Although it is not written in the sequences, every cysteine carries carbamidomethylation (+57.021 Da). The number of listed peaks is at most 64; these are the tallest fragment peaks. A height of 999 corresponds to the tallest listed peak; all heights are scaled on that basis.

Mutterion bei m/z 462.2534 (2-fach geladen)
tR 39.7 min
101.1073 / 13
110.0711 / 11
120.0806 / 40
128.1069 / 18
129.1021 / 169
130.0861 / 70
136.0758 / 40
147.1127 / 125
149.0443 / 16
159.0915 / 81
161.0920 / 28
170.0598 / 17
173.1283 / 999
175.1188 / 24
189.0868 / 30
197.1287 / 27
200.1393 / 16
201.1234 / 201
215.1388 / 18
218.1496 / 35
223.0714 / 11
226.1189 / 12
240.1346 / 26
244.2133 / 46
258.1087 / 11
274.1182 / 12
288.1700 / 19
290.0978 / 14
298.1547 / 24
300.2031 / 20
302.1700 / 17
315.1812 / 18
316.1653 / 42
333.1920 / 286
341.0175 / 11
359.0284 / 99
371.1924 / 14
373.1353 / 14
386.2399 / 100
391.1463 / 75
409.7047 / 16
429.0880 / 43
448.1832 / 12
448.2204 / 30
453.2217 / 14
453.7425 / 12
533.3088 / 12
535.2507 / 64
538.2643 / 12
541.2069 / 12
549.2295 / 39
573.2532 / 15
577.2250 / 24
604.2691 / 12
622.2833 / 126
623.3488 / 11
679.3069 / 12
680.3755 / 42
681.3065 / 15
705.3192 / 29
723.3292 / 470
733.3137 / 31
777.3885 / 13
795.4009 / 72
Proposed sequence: KDFFPAAK [99%]
PTMs: none
Calculated monoisotopic mass: 922.4913 Da
Precursor error: +1.1 ppm
Explained intensity: 24%
Backbone bonds with an ion: 6 of 7
Ions assigned: 101.1073 [a1], 120.0806 [F immonium], 129.1021 [y1-H2O], 130.0861 [y1-NH3], 147.1127 [y1], 200.1393 [y2-H2O], 201.1234 [y2-NH3], 218.1496 [y2], 226.1189 [b2-H2O], 386.2399 [y4], 453.7425 [prec-NH3++], 533.3088 [y5], 538.2643 [b4], 680.3755 [y6], 777.3885 [b7], 795.4009 [y7]

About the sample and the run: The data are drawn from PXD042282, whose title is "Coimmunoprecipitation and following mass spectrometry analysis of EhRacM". Biological source: Entamoeba histolytica HM-1:IMSS. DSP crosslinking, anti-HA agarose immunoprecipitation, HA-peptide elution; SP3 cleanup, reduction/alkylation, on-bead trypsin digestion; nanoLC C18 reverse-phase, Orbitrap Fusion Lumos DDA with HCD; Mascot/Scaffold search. The peptides result from digestion with trypsin. Instrument for these spectra: Orbitrap Fusion Lumos.